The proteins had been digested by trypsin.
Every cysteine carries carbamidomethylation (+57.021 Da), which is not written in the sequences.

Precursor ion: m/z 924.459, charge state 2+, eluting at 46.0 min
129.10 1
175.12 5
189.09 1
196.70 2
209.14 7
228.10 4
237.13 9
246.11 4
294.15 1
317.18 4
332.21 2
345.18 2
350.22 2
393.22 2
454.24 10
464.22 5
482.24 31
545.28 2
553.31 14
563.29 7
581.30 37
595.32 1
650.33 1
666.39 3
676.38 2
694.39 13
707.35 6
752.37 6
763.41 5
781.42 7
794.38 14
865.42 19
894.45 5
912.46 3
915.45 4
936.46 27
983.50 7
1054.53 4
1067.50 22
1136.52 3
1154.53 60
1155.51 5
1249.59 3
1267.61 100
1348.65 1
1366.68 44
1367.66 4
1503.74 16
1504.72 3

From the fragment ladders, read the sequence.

Neutral precursor mass: 1846.903 Da, from m/z 924.459 at charge 2+.

For the y series, read from the C-terminus and start from water plus a proton (19.018):
y1 175.12: +156.10 = R
y ion 563.29: +388.17 = an unassigned stretch
y ion 650.33: +87.04 = S
y ion 707.35: +57.02 = G
y ion 794.38: +87.03 = S
y ion 865.42: +71.04 = A
y ion 936.46: +71.04 = A
y ion 1067.50: +131.04 = M
y ion 1154.53: +87.03 = S
y ion 1267.61: +113.08 = L/I
y ion 1366.68: +99.07 = V
y ion 1503.74: +137.06 = H
Difference between MH+ and the last y ion: 344.17 = an unassigned stretch

With a proton (1.007) as the starting point, the b ladder from the N-terminus reads:
b2 189.09: +188.08 = a gap consistent with S + T
b3 246.11: +57.02 = G
b4 345.18: +99.07 = V
b5 482.24: +137.06 = H
b6 581.30: +99.06 = V
b7 694.39: +113.09 = L/I
b8 781.42: +87.03 = S
b9 912.46: +131.04 = M
b10 983.50: +71.04 = A
b11 1054.53: +71.03 = A

These steps get as far as <gap 188.08>GVHVLSMAASGS<gap 388.17>R, leaving the gaps open. L stands for leucine or isoleucine, which have the same mass.

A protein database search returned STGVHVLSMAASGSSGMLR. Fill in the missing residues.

188.08 = ST (calculated 188.080)
388.17 = SGML (calculated 388.178)
Peptide mass: 1846.903 Da (calculated).

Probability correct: 99%
What each peak is: [(175.12, "y1"), (189.09, "b2"), (209.14, "int VH-CO"), (228.10, "b3-H2O"), (237.13, "int VH"), (246.11, "b3"), (294.15, "int GVH"), (317.18, "a4"), (345.18, "b4"), (350.22, "int HVL"), (393.22, "int GVHV"), (454.24, "a5"), (464.22, "b5-H2O"), (482.24, "b5"), (545.28, "y5-H2O"), (553.31, "a6"), (563.29, "y5"), (581.30, "b6"), (650.33, "y6"), (666.39, "a7"), (676.38, "b7-H2O"), (694.39, "b7"), (707.35, "y7"), (752.37, "y15(2+)"), (763.41, "b8-H2O"), (781.42, "b8"), (794.38, "y8"), (865.42, "y9"), (894.45, "b9-H2O"), (912.46, "b9"), (915.45, "precursor-H2O(2+)"), (936.46, "y10"), (983.50, "b10"), (1054.53, "b11"), (1067.50, "y11"), (1136.52, "y12-H2O"), (1154.53, "y12"), (1249.59, "y13-H2O"), (1267.61, "y13"), (1366.68, "y14"), (1503.74, "y15")]